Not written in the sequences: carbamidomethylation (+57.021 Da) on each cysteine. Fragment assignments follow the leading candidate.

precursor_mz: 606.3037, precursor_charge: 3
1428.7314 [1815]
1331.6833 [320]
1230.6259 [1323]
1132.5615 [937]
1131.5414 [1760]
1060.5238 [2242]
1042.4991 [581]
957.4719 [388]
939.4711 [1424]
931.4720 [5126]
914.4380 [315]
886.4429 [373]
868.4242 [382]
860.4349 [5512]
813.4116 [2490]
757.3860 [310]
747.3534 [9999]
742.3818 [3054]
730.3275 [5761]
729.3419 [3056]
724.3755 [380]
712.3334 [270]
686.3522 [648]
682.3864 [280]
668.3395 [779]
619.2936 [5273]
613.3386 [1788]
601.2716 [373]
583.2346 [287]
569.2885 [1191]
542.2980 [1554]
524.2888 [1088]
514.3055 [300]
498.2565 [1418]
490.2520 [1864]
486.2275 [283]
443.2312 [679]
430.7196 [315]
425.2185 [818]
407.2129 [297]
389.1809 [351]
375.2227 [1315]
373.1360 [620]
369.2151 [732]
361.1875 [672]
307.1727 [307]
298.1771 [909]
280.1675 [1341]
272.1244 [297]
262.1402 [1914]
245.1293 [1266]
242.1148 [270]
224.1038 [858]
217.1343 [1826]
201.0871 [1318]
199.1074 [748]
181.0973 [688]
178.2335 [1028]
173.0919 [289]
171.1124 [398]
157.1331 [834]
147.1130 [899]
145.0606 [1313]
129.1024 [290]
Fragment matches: 147.1130 (y(1)), 262.1402 (y(2)), 375.2227 (y(3)), 490.2520 (y(4)), 619.2936 (y(5)), 747.3534 (y(6)), 860.4349 (y(7)), 430.7196 (y(7)^2), 931.4720 (y(8)), 1060.5238 (y(9)), 1131.5414 (y(10)), 1230.6259 (y(11)), 1331.6833 (y(12)), 1428.7314 (y(13)), 145.0606 (b(2)), 242.1148 (b(3)), 389.1809 (b(4)), 486.2275 (b(5)), 686.3522 (b(7)), 757.3860 (b(8)), 886.4429 (b(9)), 957.4719 (b(10)), 129.1024 (y(1)-18), 601.2716 (y(5)-18), 729.3419 (y(6)-18), 730.3275 (y(6)-17), 914.4380 (y(8)-17), 1042.4991 (y(9)-18), 224.1038 (b(3)-18), 668.3395 (b(7)-18), 868.4242 (b(9)-18), 939.4711 (b(10)-18), 361.1875 (a(4)), 171.1124 (internal VA), 173.0919 (internal AE-28), 181.0973 (internal PT-18), 199.1074 (internal PT), 201.0871 (internal AE), 217.1343 (internal PF-28), 245.1293 (internal PF), 272.1244 (internal AEA), 280.1675 (internal PTV-18), 298.1771 (internal PTV), 369.2151 (internal PTVA), 373.1360 (internal QED), 443.2312 (internal PFPT), 498.2565 (internal PTVAE), 542.2980 (internal PFPTV), 613.3386 (internal PFPTVA)
Interpretation: GSPFPTVAEAIQEDLDK
Match probability: 99%
Chemical formula: C80H125N19O29 | Monoisotopic mass: 1815.8891 Da | Error: +0.1 ppm | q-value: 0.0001 | Neutral mass: 1815.889 Da

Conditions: The study covers Spodoptera frugiperda and Trichoplusia ni. Experimental condition: strain: High Five; material: cells; extract: tryptic peptides, high pH reversed-phase prefractionated; method: MaxQuant Andromeda peak list, HCD FTMS. Proteolysis: trypsin. Charge deconvolution was applied to those fragments whose charge was readable.